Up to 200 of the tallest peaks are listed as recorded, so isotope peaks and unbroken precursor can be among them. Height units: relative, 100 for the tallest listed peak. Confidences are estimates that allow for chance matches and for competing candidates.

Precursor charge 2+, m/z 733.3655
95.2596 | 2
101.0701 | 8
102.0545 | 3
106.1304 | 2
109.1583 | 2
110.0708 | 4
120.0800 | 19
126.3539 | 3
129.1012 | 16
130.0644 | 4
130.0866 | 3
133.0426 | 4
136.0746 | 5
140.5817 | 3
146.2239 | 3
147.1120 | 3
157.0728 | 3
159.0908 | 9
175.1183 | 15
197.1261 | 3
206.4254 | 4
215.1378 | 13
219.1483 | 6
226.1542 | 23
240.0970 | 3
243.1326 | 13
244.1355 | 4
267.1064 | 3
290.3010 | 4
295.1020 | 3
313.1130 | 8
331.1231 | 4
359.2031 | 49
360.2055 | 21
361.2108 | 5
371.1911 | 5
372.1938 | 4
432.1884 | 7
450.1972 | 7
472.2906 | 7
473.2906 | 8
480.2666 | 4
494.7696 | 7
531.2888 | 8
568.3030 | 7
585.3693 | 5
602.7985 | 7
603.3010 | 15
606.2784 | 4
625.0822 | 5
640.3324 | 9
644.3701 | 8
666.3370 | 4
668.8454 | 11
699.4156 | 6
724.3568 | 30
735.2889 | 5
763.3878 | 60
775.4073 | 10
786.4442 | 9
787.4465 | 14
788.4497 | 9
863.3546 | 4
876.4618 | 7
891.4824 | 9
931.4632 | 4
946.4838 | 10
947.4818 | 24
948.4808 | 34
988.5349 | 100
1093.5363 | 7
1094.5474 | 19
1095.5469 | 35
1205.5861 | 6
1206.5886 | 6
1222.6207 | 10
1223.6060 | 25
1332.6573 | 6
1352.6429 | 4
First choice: EGSGFPKPWSAFR - 99%
PTMs: none; Bond coverage: 8 of 12; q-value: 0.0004; From protein: Trypsin domain-containing protein (TGME49_262920, S8F4S0); Residues: 618-630; Species: Toxoplasma gondii; Neutral mass: 1464.716 Da
Interpreted peaks: 988.5349 [y8], 763.3878 [y6], 724.3568 [p-18^2], 120.0800 [immonium F], 175.1183 [y1], 668.8454 [y12^2], 159.0908 [immonium W], 640.3324 [y11^2], 891.4824 [y7], 313.1130 [b4-18], 494.7696 [y8^2], 568.3030 [y9^2], 666.3370 [y5], 331.1231 [b4], 102.0545 [a1]
Probable second peptide in the scan: IEQFC(cam)SNLLPSR (2+, m/z 732.37): 243.1326 [b2], 359.2031 [y3], 371.1911 [b3], 472.2906 [y4], 585.3693 [y5], 699.4156 [y6], 786.4442 [y7]

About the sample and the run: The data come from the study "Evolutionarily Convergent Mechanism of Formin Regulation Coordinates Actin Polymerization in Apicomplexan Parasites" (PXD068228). Organism(s): Toxoplasma gondii ME49. Experimental condition: strain: ME49; extract: in-gel tryptic digest. Proteins were proteolysed with trypsin. Mass spectrometer used: Orbitrap Eclipse.